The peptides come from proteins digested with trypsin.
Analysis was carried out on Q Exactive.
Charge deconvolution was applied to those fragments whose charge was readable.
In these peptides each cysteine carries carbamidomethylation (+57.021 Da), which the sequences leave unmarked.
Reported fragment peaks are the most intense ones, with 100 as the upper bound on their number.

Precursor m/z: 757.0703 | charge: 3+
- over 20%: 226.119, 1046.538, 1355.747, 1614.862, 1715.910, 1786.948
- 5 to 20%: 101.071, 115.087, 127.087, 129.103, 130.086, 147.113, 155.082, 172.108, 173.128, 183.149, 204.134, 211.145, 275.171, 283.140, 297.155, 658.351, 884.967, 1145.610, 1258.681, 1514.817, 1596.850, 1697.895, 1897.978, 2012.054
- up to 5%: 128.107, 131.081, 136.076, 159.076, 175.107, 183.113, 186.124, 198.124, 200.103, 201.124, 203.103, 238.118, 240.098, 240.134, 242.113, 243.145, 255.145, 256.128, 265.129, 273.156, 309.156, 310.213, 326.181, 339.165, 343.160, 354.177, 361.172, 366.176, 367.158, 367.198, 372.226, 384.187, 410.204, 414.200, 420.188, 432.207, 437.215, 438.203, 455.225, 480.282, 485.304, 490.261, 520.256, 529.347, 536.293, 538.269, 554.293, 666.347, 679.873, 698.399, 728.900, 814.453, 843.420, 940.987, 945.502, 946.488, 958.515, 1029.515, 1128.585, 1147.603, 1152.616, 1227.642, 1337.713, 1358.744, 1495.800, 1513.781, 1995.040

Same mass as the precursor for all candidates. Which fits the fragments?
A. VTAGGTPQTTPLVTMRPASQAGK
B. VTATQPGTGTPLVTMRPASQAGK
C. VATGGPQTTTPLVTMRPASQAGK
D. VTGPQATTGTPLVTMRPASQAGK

D (VTGPQATTGTPLVTMRPASQAGK). Matching the b and y ions to the spectrum gives 14 for A, 16 for B, 14 for C and 18 for D.

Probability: 99%
Peak identities: Q immonium 101.071, GP-CO internal 127.087, y1-H2O 129.103, y1-NH3 130.086, TG-CO internal 131.081, y1 147.113, GP internal 155.082, TG internal 159.076, QA-CO internal 172.108, a2 173.128, TT-CO internal 175.107, b2-H2O 183.113, PL-CO internal 183.149, y2-H2O 186.124, PQ-CO internal 198.124, QA internal 200.103, b2 201.124, TT internal 203.103, y2 204.134, PL internal 211.145, PQ internal 226.119, TGP-H2O internal 238.118, b3-H2O 240.134, TGP internal 256.128, y3 275.171, GPQ internal 283.140, PQA internal 297.155, PLV internal 310.213, GPQA internal 354.177, TTGT internal 361.172, TGPQ internal 384.187, PASQA internal 455.225, y5 490.261, b6 554.293, y7 658.351, PLVTMR internal 698.399, y14²⁺ 728.900, y8 814.453, y18-H2O²⁺ 884.967, y9 945.502, y10-NH3 1029.515, y10 1046.538, y11-NH3 1128.585, y11 1145.610, y13 1355.747, y15-H2O 1495.800, y16-H2O 1596.850, y16 1614.862, y17-H2O 1697.895, y17 1715.910, y18 1786.948, y19-NH3 1897.978, b20 1995.040, y20 2012.054